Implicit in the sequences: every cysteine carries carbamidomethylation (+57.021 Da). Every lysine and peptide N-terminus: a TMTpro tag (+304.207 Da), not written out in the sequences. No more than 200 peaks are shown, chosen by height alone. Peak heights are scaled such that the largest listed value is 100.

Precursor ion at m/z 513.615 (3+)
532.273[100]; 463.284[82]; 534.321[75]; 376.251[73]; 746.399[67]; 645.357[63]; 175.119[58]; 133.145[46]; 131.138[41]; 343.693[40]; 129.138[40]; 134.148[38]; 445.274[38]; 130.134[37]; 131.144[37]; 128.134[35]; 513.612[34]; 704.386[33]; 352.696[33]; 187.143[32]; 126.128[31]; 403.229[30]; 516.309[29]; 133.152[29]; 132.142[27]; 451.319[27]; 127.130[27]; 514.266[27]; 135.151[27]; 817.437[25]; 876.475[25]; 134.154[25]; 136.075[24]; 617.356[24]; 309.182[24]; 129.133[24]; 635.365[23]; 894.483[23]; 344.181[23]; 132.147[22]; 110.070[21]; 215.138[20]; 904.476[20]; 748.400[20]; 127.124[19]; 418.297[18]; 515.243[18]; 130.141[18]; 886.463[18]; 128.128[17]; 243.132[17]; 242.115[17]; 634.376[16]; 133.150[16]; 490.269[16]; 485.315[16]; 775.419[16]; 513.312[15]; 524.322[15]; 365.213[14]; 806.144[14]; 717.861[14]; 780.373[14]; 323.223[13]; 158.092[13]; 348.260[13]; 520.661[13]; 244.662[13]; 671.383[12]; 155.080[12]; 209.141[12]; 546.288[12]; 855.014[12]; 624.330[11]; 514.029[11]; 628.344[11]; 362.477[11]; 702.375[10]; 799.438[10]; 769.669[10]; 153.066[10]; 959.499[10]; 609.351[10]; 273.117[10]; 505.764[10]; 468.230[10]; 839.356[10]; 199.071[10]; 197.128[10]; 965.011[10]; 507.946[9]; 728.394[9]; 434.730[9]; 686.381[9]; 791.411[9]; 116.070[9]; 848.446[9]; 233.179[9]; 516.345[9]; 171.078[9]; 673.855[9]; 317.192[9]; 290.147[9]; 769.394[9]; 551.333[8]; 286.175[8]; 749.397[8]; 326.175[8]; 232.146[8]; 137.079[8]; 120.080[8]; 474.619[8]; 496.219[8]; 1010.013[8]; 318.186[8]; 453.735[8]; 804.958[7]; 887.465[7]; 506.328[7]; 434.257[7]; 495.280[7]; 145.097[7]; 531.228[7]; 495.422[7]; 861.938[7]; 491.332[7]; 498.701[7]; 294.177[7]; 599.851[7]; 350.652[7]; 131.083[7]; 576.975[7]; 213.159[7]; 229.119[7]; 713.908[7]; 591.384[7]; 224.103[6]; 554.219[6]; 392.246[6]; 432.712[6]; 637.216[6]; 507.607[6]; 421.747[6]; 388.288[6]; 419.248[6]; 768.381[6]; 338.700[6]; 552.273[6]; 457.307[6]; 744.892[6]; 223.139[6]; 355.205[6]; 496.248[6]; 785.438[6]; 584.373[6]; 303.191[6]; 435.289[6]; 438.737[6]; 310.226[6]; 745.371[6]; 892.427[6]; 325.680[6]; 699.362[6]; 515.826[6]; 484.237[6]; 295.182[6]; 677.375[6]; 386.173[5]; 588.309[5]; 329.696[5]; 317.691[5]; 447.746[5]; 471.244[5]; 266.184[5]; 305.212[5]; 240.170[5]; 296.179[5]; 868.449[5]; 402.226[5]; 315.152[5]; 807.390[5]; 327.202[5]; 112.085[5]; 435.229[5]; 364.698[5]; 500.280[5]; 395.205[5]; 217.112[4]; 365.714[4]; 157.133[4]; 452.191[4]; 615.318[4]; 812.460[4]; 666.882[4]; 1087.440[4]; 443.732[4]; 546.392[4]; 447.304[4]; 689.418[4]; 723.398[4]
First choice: ASATSATLELDR (confidence 99%)
Modified residues: only the fixed ones
Chemical formula: C58[13C]7H112N16[15N]2O24
Calculated mass: 1537.8272 Da
Bond coverage: 11 of 11
Protein match: Transforming growth factor beta-1-induced transcript 1 protein (TGFB1I1, O43294)
Neutral mass: 1537.823 Da
Peak labels: 532.273 [y(4)], 463.284 [b(2)], 534.321 [b(3)], 376.251 [b(1)], 746.399 [y(6)], 645.357 [y(5)], 175.119 [y(1)], 133.145 [tag reporter], 131.138 [tag reporter], 129.138 [tag reporter], 134.148 [tag reporter], 445.274 [b(2)-H2O], 130.134 [tag reporter], 131.144 [tag reporter], 128.134 [tag reporter], 704.386 [b(5)-H2O], 187.143 [int. TL-CO], 126.128 [tag reporter], 403.229 [y(3)], 516.309 [b(3)-H2O], 133.152 [tag reporter], 132.142 [tag reporter], 127.130 [tag reporter], 135.151 [tag reporter], 817.437 [y(7)], 876.475 [b(7)-H2O], 134.154 [tag reporter], 617.356 [b(4)-H2O], 129.133 [tag reporter], 635.365 [b(4)], 894.483 [b(7)], 344.181 [int. TLE], 132.147 [tag reporter], 215.138 [int. TL], 904.476 [y(8)], 127.124 [tag reporter], 515.243 [y(4)-NH3], 130.141 [tag reporter], 886.463 [y(8)-H2O], 128.128 [tag reporter], 243.132 [int. LE], 133.150 [tag reporter], 775.419 [b(6)-H2O], 158.092 [y(1)-NH3], 348.260 [a(1)], 799.438 [y(7)-H2O], 273.117 [y(2)-NH3], 197.128 [int. TL-H2O], 507.946 [precursor-NH3+++], 728.394 [y(6)-H2O], 290.147 [y(2)], 286.175 [int. ATL], 887.465 [y(8)-H2O isotope], 506.328 [a(3)], 229.119 [int. LD], 507.607 [precursor-H2O+++], 435.289 [a(2)], 471.244 [int. LELD], 305.212 [tag ion], 364.698 [y(6)-H2O++], 443.732 [y(8)-H2O++]

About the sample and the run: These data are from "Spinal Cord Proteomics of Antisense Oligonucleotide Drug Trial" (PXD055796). This sample is of Homo sapiens origin. Sample conditions: run type: fraction series; material: spinal cord tissue; extract: high-pH reversed-phase peptide fraction; fraction: 54. Digest: trypsin. Run on Orbitrap Astral, fragmented with HCD.